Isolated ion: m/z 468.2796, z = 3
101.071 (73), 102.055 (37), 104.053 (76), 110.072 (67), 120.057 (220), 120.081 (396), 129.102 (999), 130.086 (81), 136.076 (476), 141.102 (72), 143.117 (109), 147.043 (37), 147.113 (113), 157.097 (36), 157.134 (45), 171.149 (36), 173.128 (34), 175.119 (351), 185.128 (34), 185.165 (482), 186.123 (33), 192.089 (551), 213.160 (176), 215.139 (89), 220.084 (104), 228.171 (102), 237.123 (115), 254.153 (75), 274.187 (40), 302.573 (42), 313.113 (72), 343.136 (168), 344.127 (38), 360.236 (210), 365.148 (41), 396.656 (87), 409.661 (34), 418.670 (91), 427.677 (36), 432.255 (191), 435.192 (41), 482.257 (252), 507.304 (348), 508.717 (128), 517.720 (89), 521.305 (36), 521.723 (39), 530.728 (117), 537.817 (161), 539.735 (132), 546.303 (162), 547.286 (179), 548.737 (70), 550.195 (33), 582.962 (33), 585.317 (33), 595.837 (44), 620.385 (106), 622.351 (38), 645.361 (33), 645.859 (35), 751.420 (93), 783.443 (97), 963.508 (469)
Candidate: LVVKPDMLFGKR
Estimated probability: 99%
Competing matches: none close
Modifications: none
Chemical formula: C65H111N17O15S
Mass error: +0.2 ppm
Share of listed intensity explained: 38%
Backbone bonds with an ion: 8 of 11
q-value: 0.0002
Neutral mass: 1401.817 Da
Order not fixed by the main ion series: L1-V2, P5-D6, G10-K11
Explained peaks:
101.071 73 unassigned
102.055 37 unassigned
104.053 76 Imm-M
110.072 67 unassigned
120.057 220 unassigned
120.081 396 Imm-F
129.102 999 unassigned
130.086 81 unassigned
136.076 476 unassigned
141.102 72 unassigned
143.117 109 unassigned
147.043 37 unassigned
147.113 113 unassigned
157.097 36 unassigned
157.134 45 unassigned
171.149 36 unassigned
173.128 34 unassigned
175.119 351 y1
185.128 34 unassigned
185.165 482 a2
186.123 33 unassigned
192.089 551 unassigned
213.160 176 b2
215.139 89 unassigned
220.084 104 unassigned
228.171 102 unassigned
237.123 115 unassigned
254.153 75 y4++
274.187 40 unassigned
302.573 42 unassigned
313.113 72 unassigned
343.136 168 unassigned
344.127 38 internal PDM
360.236 210 y3
365.148 41 unassigned
396.656 87 unassigned
409.661 34 unassigned
418.670 91 unassigned
427.677 36 unassigned
432.255 191 unassigned
435.192 41 unassigned
482.257 252 y8++
507.304 348 y4
508.717 128 unassigned
517.720 89 unassigned
521.305 36 unassigned
521.723 39 unassigned
530.728 117 unassigned
537.817 161 unassigned
539.735 132 unassigned
546.303 162 y9++
547.286 179 unassigned
548.737 70 unassigned
550.195 33 unassigned
582.962 33 unassigned
585.317 33 unassigned
595.837 44 y10++
620.385 106 y5
622.351 38 unassigned
645.361 33 unassigned
645.859 35 unassigned
751.420 93 y6
783.443 97 b7
963.508 469 y8

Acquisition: Peptides were produced with trypsin as the protease. Measured on Q Exactive HF.